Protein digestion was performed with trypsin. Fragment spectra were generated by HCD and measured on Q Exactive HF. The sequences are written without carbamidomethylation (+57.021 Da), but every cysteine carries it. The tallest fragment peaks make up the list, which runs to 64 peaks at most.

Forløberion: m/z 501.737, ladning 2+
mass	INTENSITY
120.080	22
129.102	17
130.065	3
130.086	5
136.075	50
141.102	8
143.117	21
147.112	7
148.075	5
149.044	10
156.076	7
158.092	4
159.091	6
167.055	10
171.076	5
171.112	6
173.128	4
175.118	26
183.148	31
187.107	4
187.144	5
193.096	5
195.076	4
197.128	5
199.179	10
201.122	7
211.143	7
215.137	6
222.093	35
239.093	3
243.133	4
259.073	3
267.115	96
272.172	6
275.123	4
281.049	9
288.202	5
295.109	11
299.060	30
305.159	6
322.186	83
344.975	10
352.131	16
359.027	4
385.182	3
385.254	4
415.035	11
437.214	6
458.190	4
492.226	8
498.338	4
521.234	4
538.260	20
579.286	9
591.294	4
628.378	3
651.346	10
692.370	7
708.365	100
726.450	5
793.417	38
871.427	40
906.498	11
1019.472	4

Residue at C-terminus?
It is arginine (R).

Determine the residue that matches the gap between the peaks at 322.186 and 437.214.
The gap amounts to 115.028; the matching residue is aspartate (D) at residue mass 115.027.

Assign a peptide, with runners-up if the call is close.
* MYGITDFR 99%

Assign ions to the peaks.
120.080 = F immonium | 136.075 = Y immonium | 143.117 = internal GI-CO | 158.092 = y(1)-NH3 | 171.112 = internal GI | 175.118 = y(1) | 187.144 = internal IT-CO | 197.128 = internal IT-H2O | 215.137 = internal IT | 267.115 = a(2) | 295.109 = b(2) | 305.159 = y(2)-NH3 | 322.186 = y(2) | 352.131 = b(3) | 437.214 = y(3) | 521.234 = y(4)-NH3 | 538.260 = y(4) | 651.346 = y(5) | 708.365 = y(6) | 871.427 = y(7)

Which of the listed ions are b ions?
b2 and b3.